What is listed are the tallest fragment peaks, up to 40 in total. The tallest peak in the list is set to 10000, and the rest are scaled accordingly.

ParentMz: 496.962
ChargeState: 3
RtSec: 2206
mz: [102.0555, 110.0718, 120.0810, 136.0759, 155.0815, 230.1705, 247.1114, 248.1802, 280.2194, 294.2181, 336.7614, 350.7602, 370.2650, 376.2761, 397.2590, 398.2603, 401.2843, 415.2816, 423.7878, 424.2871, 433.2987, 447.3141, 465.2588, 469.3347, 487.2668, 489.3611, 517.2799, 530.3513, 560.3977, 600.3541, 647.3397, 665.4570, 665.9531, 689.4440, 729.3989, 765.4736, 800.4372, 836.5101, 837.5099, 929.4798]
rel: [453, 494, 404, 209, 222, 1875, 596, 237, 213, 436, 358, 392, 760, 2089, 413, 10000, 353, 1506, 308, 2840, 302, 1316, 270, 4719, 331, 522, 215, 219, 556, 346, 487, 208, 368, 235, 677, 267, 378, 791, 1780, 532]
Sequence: [+229.1629]-QELEAELAK[+229.1629], 99%
Matched intensity: 23%
Backbone bonds with an ion: 7 of 8
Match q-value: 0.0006
Source protein: Plectin (Plec, P30427)
Position in protein: 1891-1899
Taxon: Rattus norvegicus
Precursor neutral mass: 1487.864 Da
Peak identities:
376.28 y1
230.17 intact tag
447.31 y2
729.40 b4
560.40 y3
929.48 b6
102.06 imm E
800.44 b5
600.35 b3
487.27 b2
689.44 y4

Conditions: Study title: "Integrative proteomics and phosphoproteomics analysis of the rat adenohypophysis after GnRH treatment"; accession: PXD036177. In terms of species, the sample is from Rattus norvegicus. Proteolysis: trypsin. Precursors were fragmented using HCD; instrument: Q Exactive HF.